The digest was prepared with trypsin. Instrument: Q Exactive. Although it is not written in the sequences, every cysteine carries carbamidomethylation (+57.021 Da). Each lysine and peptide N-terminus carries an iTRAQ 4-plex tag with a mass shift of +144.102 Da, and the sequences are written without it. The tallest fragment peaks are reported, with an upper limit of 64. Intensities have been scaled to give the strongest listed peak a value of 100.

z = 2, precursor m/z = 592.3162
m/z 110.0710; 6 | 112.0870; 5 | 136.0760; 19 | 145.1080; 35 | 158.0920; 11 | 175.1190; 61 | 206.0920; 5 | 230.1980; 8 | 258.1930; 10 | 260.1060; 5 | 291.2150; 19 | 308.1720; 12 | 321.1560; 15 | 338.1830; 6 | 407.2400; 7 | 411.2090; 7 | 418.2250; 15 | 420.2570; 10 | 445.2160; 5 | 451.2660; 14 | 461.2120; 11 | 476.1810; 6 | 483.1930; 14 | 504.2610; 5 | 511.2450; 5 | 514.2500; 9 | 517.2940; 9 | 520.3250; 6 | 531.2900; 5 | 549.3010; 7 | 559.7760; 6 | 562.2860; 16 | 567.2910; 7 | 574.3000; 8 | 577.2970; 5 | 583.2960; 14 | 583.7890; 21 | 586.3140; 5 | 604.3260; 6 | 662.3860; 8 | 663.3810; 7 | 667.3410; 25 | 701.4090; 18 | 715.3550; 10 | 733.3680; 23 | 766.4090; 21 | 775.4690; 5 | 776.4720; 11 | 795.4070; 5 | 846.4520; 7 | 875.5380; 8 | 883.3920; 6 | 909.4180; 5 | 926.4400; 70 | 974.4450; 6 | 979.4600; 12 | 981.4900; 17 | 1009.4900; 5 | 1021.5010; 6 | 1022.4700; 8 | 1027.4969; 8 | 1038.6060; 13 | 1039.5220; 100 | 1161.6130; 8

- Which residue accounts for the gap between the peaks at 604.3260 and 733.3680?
  The residue mass of glutamate (E) is 129.0426, which matches the gap of 129.0420.

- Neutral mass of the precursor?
  1182.618 Da, obtained as 2 × (m/z − 1.00728).

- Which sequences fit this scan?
  - LCVSEIYR (0.99)

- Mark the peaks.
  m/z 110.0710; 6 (none) | 112.0870; 5 (immonium R-NH3) | 136.0760; 19 (immonium Y) | 145.1080; 35 (whole tag) | 158.0920; 11 (y1-NH3) | 175.1190; 61 (y1) | 206.0920; 5 (none) | 230.1980; 8 (a1) | 258.1930; 10 (b1) | 260.1060; 5 (none) | 291.2150; 19 (none) | 308.1720; 12 (none) | 321.1560; 15 (y2-NH3) | 338.1830; 6 (y2) | 407.2400; 7 (none) | 411.2090; 7 (none) | 418.2250; 15 (b2) | 420.2570; 10 (none) | 445.2160; 5 (none) | 451.2660; 14 (y3) | 461.2120; 11 (none) | 476.1810; 6 (internal-CVSE) | 483.1930; 14 (none) | 504.2610; 5 (none) | 511.2450; 5 (none) | 514.2500; 9 (none) | 517.2940; 9 (b3) | 520.3250; 6 (none) | 531.2900; 5 (none) | 549.3010; 7 (none) | 559.7760; 6 (none) | 562.2860; 16 (none) | 567.2910; 7 (none) | 574.3000; 8 (none) | 577.2970; 5 (none) | 583.2960; 14 (none) | 583.7890; 21 (none) | 586.3140; 5 (b4-H2O) | 604.3260; 6 (b4) | 662.3860; 8 (none) | 663.3810; 7 (none) | 667.3410; 25 (y5) | 701.4090; 18 (none) | 715.3550; 10 (b5-H2O) | 733.3680; 23 (b5) | 766.4090; 21 (y6) | 775.4690; 5 (none) | 776.4720; 11 (none) | 795.4070; 5 (none) | 846.4520; 7 (b6) | 875.5380; 8 (none) | 883.3920; 6 (none) | 909.4180; 5 (y7-NH3) | 926.4400; 70 (y7) | 974.4450; 6 (none) | 979.4600; 12 (none) | 981.4900; 17 (none) | 1009.4900; 5 (none) | 1021.5010; 6 (none) | 1022.4700; 8 (none) | 1027.4969; 8 (none) | 1038.6060; 13 (none) | 1039.5220; 100 (none) | 1161.6130; 8 (none)